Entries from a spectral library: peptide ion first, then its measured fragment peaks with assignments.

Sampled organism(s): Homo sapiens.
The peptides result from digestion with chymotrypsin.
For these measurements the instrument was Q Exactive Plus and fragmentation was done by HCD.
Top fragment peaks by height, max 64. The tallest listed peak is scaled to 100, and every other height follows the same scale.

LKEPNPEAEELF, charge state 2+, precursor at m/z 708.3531
101.071	8	?
102.055	19	Imm-E
104.053	8	?
110.072	28	?
120.072	6	?
120.081	100	Imm-F
129.102	71	?
132.102	13	?
136.075	16	?
166.086	93	y1
182.081	11	?
197.128	9	?
201.087	15	EA internal
201.123	7	?
202.082	6	?
210.025	12	?
212.102	9	PN internal
215.139	13	EL-CO internal
217.082	8	?
227.103	12	EP internal
228.135	14	?
241.082	7	EE-H2O internal
242.186	18	b2
243.134	16	EL internal
258.145	6	KE internal
259.092	13	EE internal
279.170	29	y2
286.139	8	?
298.140	14	PEA internal
299.207	16	?
323.134	6	?
327.202	7	?
330.129	9	EAE internal
371.230	22	b3
427.180	10	PEAE internal
440.229	8	b8(2+)
504.752	9	b9(2+)
549.230	7	?
554.292	6	?
556.223	12	PEAEE internal
569.279	14	b10(2+)
582.323	20	b5
603.309	6	?
611.819	10	?
638.276	10	PNPEAE internal
669.308	11	PEAEEL internal
756.400	26	?
767.319	13	?
798.937	11	?
804.926	7	?
808.413	11	b7
812.940	42	?
834.378	9	y7
865.119	7	?
865.444	6	?
865.774	7	?
869.975	10	?
879.446	12	b8
1008.496	22	b9
1009.473	8	?
1119.525	8	b10-H2O
1120.514	11	b10-NH3
1137.541	68	b10
1250.627	14	b11
Posterior probability: 0.99

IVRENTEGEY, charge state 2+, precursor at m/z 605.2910
102.055	33	Imm-E
110.072	7	?
114.279	4	?
119.049	4	?
123.044	3	?
129.102	15	?
130.050	6	?
136.076	55	Imm-Y
141.066	4	?
147.044	3	?
159.076	13	EG-CO internal
165.054	47	?
169.060	3	EG-H2O internal
170.045	6	?
178.053	3	?
182.081	100	y1
185.165	17	a2
187.071	36	EG internal
210.025	10	?
211.009	10	?
213.160	6	b2
231.097	4	TE internal
247.107	9	?
293.113	33	y2-H2O
298.103	3	EGE-H2O internal
316.113	3	EGE internal
334.689	3	?
348.195	4	b6-H2O(2+)
350.134	7	y3-H2O
368.144	3	y3
369.259	6	b3
412.716	4	b7-H2O(2+)
441.225	5	b8-H2O(2+)
441.721	5	b8-NH3(2+)
465.583	7	?
498.301	3	b4
591.320	3	?
596.292	3	?
596.800	4	?
612.348	11	b5
669.371	5	?
685.399	7	a6
687.301	3	?
695.383	5	b6-H2O
713.393	16	b6
751.414	5	?
770.391	2	?
786.368	3	?
798.423	4	?
814.441	15	a7
816.345	5	?
824.420	3	b7-H2O
825.414	4	b7-NH3
842.435	56	b7
871.460	6	a8
881.437	4	?
899.456	53	b8
915.414	5	?
997.424	12	y8
1000.502	24	a9
1010.490	4	b9-H2O
1011.479	5	b9-NH3
1028.499	73	b9
1096.482	3	y9
Posterior probability: 0.99

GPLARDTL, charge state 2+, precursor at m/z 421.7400
115.087	1	?
127.087	87	a2
128.070	2	?
129.102	2	?
132.102	10	y1
155.081	71	b2
183.149	8	PL-CO internal
189.087	1	DT-CO internal
200.139	1	?
211.119	2	?
211.144	2	PL internal
217.082	1	DT internal
228.146	1	AR internal
233.148	3	y2
240.170	5	a3
268.166	6	b3
277.160	1	?
285.671	1	?
299.650	1	?
311.209	1	?
327.683	2	?
336.689	1	?
341.230	2	LAR internal
342.195	3	?
343.173	2	ARD internal
359.239	2	?
364.692	1	?
384.226	2	y7-H2O(2+)
393.229	23	y7(2+)
398.738	4	?
412.734	2	precursor-H2O(2+)
413.230	1	precursor-NH3(2+)
427.195	1	?
444.219	2	ARDT internal
456.256	3	LARD internal
462.232	5	?
473.285	1	?
487.250	2	y4-NH3
495.304	2	b5
501.240	2	?
504.277	10	y4
529.307	2	?
531.290	2	?
540.277	2	?
557.305	5	y5-H2O
575.314	89	y5
610.330	5	b6
644.375	1	?
654.353	1	PLARDT internal
667.364	1	?
670.388	4	y6-H2O
671.379	1	?
683.382	6	a7
688.398	100	y6
693.366	2	b7-H2O
698.385	5	?
711.376	8	b7
785.446	1	y7
Posterior probability: 0.99